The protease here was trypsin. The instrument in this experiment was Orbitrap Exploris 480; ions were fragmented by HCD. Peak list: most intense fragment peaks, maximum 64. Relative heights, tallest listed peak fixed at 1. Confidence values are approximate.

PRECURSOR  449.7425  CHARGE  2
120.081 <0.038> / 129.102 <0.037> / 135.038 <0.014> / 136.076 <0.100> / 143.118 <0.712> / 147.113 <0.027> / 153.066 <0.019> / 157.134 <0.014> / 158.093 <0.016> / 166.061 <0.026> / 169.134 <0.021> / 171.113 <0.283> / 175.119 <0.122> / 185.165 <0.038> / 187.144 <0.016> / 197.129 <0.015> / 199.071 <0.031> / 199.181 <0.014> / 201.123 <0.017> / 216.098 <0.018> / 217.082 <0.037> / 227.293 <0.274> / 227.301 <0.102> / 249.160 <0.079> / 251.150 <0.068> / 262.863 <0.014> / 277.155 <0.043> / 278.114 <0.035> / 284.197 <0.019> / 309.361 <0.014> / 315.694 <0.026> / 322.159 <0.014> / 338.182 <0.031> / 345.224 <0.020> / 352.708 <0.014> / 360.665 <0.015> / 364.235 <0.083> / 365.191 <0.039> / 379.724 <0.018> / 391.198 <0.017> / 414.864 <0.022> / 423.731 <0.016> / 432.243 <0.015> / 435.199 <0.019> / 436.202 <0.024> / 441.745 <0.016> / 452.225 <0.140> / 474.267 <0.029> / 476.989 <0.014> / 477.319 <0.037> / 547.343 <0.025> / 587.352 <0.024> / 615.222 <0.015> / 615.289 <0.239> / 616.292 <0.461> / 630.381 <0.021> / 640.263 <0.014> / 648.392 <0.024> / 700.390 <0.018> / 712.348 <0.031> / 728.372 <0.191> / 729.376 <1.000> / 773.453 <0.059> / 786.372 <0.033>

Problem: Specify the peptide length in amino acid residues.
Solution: 7 residues.

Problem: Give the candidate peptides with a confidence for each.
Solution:
- AVLYNYR (secure, 99%)

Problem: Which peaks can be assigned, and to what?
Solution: {"y1": 175.12, "y2": 338.18, "y3": 452.23, "y4": 615.29, "y5": 728.37, "b2": 171.11, "b3": 284.20, "y1-NH3": 158.09, "y3-NH3": 435.20, "a2": 143.12, "LYN internal": 391.20, "immonium Y": 136.08}

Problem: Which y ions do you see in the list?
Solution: y1, y2, y3, y4 and y5.

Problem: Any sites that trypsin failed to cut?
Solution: Missed cleavages: none.